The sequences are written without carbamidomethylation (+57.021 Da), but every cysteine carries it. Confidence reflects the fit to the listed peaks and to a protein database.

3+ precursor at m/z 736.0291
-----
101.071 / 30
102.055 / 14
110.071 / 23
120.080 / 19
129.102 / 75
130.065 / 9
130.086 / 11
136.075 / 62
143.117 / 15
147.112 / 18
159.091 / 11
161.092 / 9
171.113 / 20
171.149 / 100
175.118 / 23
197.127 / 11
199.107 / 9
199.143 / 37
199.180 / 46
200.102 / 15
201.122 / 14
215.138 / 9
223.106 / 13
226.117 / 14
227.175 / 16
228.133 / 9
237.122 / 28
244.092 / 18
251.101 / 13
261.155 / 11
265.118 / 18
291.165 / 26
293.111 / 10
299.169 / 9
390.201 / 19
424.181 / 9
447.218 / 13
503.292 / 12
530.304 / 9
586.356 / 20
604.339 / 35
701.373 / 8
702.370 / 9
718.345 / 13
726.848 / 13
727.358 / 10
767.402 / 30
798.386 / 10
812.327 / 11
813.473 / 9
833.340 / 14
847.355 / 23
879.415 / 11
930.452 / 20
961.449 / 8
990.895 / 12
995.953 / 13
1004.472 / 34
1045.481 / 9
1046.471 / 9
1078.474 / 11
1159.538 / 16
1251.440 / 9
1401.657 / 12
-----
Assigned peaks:
175.118,y1
503.292,y4
604.339,y5
767.402,y6
1045.481,y8
1159.538,y9
1401.657,y11
879.415,y14²⁺
1004.472,y16²⁺
199.143,b2
995.953,y16-NH3²⁺
171.149,a2
101.071,Imm-Q
102.055,Imm-E
136.075,Imm-Y
Top hit: VVSYENINKNDYYTISQR 0.99
Formula: C97H148N26O33
Theoretical neutral mass: 2205.0702 Da
Precursor mass error: -2.1 ppm
Explained intensity: 37%
Protein: Dynein axonemal heavy chain 6 (DNAH6, Q9C0G6)
Taxon: Homo sapiens
Measured neutral mass: 2205.065 Da
Stretches of unproven order: S3-Y4, E5-I7, N8-K9, D11-Y12, I15-Q17

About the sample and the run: The specimen is from Homo sapiens. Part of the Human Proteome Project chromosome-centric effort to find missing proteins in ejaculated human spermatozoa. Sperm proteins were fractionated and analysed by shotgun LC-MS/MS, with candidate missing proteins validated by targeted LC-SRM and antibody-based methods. Experimental condition: material: ejaculated spermatozoa. Enzymatic digestion was performed using trypsin. The spectra were recorded with HCD fragmentation.